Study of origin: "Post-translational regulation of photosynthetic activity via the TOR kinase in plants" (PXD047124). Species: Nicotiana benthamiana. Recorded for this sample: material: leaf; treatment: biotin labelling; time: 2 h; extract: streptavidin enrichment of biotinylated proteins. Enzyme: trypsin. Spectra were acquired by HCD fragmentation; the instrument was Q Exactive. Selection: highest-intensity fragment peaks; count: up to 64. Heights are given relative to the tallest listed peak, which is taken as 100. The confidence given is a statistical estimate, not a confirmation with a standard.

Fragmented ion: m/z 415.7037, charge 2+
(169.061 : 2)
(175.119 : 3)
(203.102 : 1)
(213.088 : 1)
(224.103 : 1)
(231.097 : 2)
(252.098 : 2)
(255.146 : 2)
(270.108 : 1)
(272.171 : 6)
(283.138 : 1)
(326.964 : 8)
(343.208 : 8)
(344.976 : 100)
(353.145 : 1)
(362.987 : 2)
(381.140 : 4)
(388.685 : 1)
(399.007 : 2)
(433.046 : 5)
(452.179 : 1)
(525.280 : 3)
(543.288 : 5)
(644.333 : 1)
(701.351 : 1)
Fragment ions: {"y1+ +R": 175.119, "y2+ +P": 272.171, "y3+ +A": 343.208, "y5+ +EA": 543.288, "y6+ +T": 644.333, "y7+ +G": 701.351, "y2-NH3+": 255.146, "y5-H2O+": 525.280, "b2-H2O+": 169.061, "b3-H2O+": 270.108}
Candidate peptides:
#1 EGTEAAPR - confident, 99%
Modifications: none
Calculated monoisotopic mass: 829.3930 Da
Mass error: -0.2 ppm
Bond coverage: 6 of 7
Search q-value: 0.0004